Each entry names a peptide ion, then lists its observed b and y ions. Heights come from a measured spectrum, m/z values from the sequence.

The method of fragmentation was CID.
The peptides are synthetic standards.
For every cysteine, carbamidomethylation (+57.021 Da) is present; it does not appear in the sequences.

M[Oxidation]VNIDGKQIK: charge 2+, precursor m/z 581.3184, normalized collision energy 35
247.1111 | 16% <b2>; 260.1969 | 7% <y2>; 287.1896 | 1% <y5++>; 361.1540 | 20% <b3>; 388.2554 | 7% <y3>; 401.2451 | 2% <y7++>; 451.7237 | 4% <b8++>; 458.2665 | 25% <y8++>; 474.2381 | 17% <b4>; 507.8008 | 7% <y9++>
573.3719 | 100% <y5>; 589.2650 | 6% <b5>; 646.2865 | 1% <b6>; 688.3988 | 52% <y6>; 774.3815 | 6% <b7>; 801.4828 | 22% <y7>; 902.4400 | 13% <b8>; 915.5258 | 71% <y8>; 1014.5942 | 5% <y9>; 1015.5241 | 25% <b9>

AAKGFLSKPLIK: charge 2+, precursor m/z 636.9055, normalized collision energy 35
260.1969 | 5% <y2>; 271.1765 | 6% <b3>; 294.6788 | 1% <b6++>; 328.1979 | 11% <b4>; 338.1949 | 1% <b7++>; 343.2340 | 1% <y6++>; 373.2809 | 2% <y3>; 399.7760 | 1% <y7++>; 402.2423 | 1% <b8++>; 470.3337 | 53% <y4>
473.3102 | 3% <y8++>; 475.2664 | 32% <b5>; 501.8210 | 17% <y9++>; 507.3108 | 4% <b10++>; 563.8528 | 13% <b11++>; 565.8684 | 100% <y10++>; 588.3504 | 49% <b6>; 598.4286 | 19% <y5>; 601.3870 | 20% <y11++>; 675.3824 | 22% <b7>
685.4607 | 56% <y6>; 798.5447 | 57% <y7>; 803.4774 | 36% <b8>; 900.5302 | 2% <b9>; 945.6132 | 30% <y8>; 1002.6346 | 95% <y9>; 1013.6143 | 16% <b10>; 1126.6982 | 40% <b11>; 1130.7296 | 2% <y10>

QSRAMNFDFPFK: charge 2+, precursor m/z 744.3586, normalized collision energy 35
216.0979 | 1% <b2>; 294.1812 | 4% <y2>; 372.1990 | 1% <b3>; 391.2340 | 24% <y3>; 418.1976 | 1% <b7++>; 443.2361 | 1% <b4>; 457.7240 | 1% <y7++>; 475.7111 | 1% <b8++>; 523.2442 | 1% <y8++>; 538.3024 | 68% <y4>
549.2453 | 1% <b9++>; 574.2766 | 2% <b5>; 597.7717 | 4% <b10++>; 636.8134 | 1% <y10++>; 653.3293 | 4% <y5>; 671.3058 | 8% <b11++>; 680.3293 | 4% <y11++>; 688.3195 | 5% <b6>; 800.3978 | 3% <y6>; 835.3879 | 3% <b7>
914.4407 | 3% <y7>; 950.4149 | 100% <b8>; 1045.4812 | 1% <y8>; 1097.4833 | 41% <b9>; 1116.5183 | 3% <y9>; 1194.5360 | 1% <b10>; 1272.6194 | 1% <y10>; 1341.6045 | 8% <b11>; 1359.6514 | 4% <y11>

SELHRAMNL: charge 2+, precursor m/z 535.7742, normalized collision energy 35
217.0819 | 10% <b2>; 234.1161 | 1% <b4++>; 246.1448 | 10% <y2>; 312.1666 | 1% <b5++>; 330.1660 | 2% <b3>; 347.6852 | 4% <b6++>; 371.1949 | 15% <y6++>; 377.1853 | 3% <y3>; 413.2054 | 10% <b7++>; 427.7369 | 58% <y7++>
448.2224 | 3% <y4>; 467.2249 | 9% <b4>; 470.2269 | 100% <b8++>; 492.2582 | 3% <y8++>; 604.3235 | 19% <y5>; 623.3260 | 8% <b5>; 694.3631 | 9% <b6>; 741.3824 | 27% <y6>; 825.4036 | 21% <b7>; 854.4665 | 11% <y7>
939.4465 | 1% <b8>; 983.5091 | 1% <y8>

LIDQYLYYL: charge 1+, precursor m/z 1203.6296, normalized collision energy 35
342.2024 | 1% <b3>; 458.2286 | 1% <y3>; 470.2609 | 1% <b4>; 571.3126 | 1% <y4>; 633.3243 | 17% <b5>; 734.3760 | 2% <y5>; 746.4083 | 14% <b6>; 862.4345 | 1% <y6>; 909.4716 | 65% <b7>; 977.4615 | 2% <y7>
1072.5350 | 100% <b8>

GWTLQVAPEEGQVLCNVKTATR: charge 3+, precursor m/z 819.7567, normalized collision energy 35
244.1080 | 1% <b2>; 276.1666 | 1% <y2>; 338.2110 | 1% <y6++>; 345.1557 | 3% <b3>; 347.2037 | 2% <y3>; 395.2325 | 1% <y7++>; 448.2514 | 1% <y4>; 458.2398 | 2% <b4>; 475.2478 | 1% <y8++>; 576.3464 | 3% <y5>
581.3240 | 2% <y10++>; 586.2984 | 4% <b5>; 645.3533 | 3% <y11++>; 673.8641 | 5% <y12++>; 675.4148 | 4% <y6>; 685.3668 | 16% <b6>; 738.3854 | 11% <y13++>; 756.4039 | 11% <b7>; 789.4577 | 8% <y7>; 851.4330 | 58% <y15++>
853.4567 | 3% <b8>; 886.9516 | 100% <y16++>; 936.4858 | 45% <y17++>; 949.4884 | 2% <y8>; 982.4993 | 3% <b9>; 1000.5151 | 30% <y18++>; 1005.5093 | 3% <b18++>; 1056.0331 | 2% <b19++>; 1057.0571 | 12% <y19++>; 1062.5724 | 3% <y9>
1091.5516 | 3% <b20++>; 1107.5809 | 12% <y20++>; 1111.5419 | 2% <b10>; 1142.0756 | 3% <b21++>; 1168.5634 | 2% <b11>; 1200.6206 | 1% <y21++>; 1289.6995 | 1% <y11>; 1296.6219 | 1% <b12>; 1346.7209 | 1% <y12>; 1395.6903 | 2% <b13>
1475.7634 | 1% <y13>; 1881.9164 | 1% <b17>

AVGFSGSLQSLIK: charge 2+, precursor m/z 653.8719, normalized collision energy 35
228.1343 | 7% <b3>; 260.1969 | 6% <y2>; 351.2314 | 1% <y6++>; 373.2809 | 4% <y3>; 375.2027 | 13% <b4>; 423.2582 | 1% <y8++>; 460.3130 | 21% <y4>; 462.2347 | 12% <b5>; 466.7742 | 4% <y9++>; 519.2562 | 4% <b6>
540.3084 | 9% <y10++>; 568.8192 | 38% <y11++>; 588.3715 | 21% <y5>; 606.2882 | 3% <b7>; 618.3533 | 7% <y12++>; 701.4556 | 17% <y6>; 719.3723 | 6% <b8>; 788.4876 | 15% <y7>; 845.5091 | 57% <y8>; 847.4308 | 12% <b9>
932.5411 | 100% <y9>; 934.4629 | 4% <b10>; 1047.5470 | 8% <b11>; 1079.6095 | 8% <y10>; 1136.6310 | 50% <y11>; 1160.6310 | 20% <b12>; 1235.6995 | 1% <y12>

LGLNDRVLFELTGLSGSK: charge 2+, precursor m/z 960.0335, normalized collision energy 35
284.1969 | 1% <b3>; 291.1663 | 10% <y3>; 378.1983 | 50% <y4>; 398.2398 | 3% <b4>; 446.2427 | 1% <y9++>; 491.2824 | 15% <y5>; 513.2667 | 12% <b5>; 548.3038 | 50% <y6>; 576.3190 | 1% <y11++>; 579.3193 | 8% <b10++>
625.8531 | 1% <y12++>; 649.3515 | 64% <y7>; 669.3679 | 26% <b6>; 686.3852 | 7% <b12++>; 703.9037 | 44% <y13++>; 714.8959 | 12% <b13++>; 761.4172 | 7% <y14++>; 762.4356 | 77% <y8>; 768.4363 | 19% <b7>; 771.4379 | 5% <b14++>
814.9540 | 4% <b15++>; 818.4387 | 11% <y15++>; 843.4647 | 3% <b16++>; 874.9807 | 15% <y16++>; 881.5203 | 58% <b8>; 891.4782 | 33% <y9>; 903.4915 | 19% <y17++>; 1028.5887 | 54% <b9>; 1038.5466 | 47% <y10>; 1151.6306 | 29% <y11>
1157.6313 | 100% <b10>; 1250.6991 | 16% <y12>; 1270.7155 | 67% <b11>; 1371.7631 | 41% <b12>; 1406.8002 | 26% <y13>; 1428.7845 | 23% <b13>; 1521.8271 | 2% <y14>; 1541.8687 | 51% <b14>; 1628.9006 | 19% <b15>; 1635.8701 | 1% <y15>
1685.9221 | 13% <b16>; 1748.9541 | 1% <y16>; 1772.9541 | 7% <b17>

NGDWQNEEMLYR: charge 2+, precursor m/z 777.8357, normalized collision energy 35
287.0986 | 13% <b3>; 338.1823 | 44% <y2>; 451.2664 | 46% <y3>; 473.1779 | 25% <b4>; 541.7504 | 3% <y8++>; 582.3068 | 49% <y4>; 601.2365 | 18% <b5>; 634.7900 | 28% <y9++>; 692.3035 | 12% <y10++>; 711.3494 | 53% <y5>
715.2794 | 9% <b6>; 720.8143 | 15% <y11++>; 840.3920 | 34% <y6>; 844.3220 | 10% <b7>; 954.4349 | 100% <y7>; 973.3646 | 12% <b8>; 1082.4935 | 69% <y8>; 1104.4052 | 16% <b9>; 1217.4891 | 20% <b10>; 1268.5729 | 38% <y9>
1380.5525 | 15% <b11>; 1383.5997 | 4% <y10>; 1440.6212 | 1% <y11>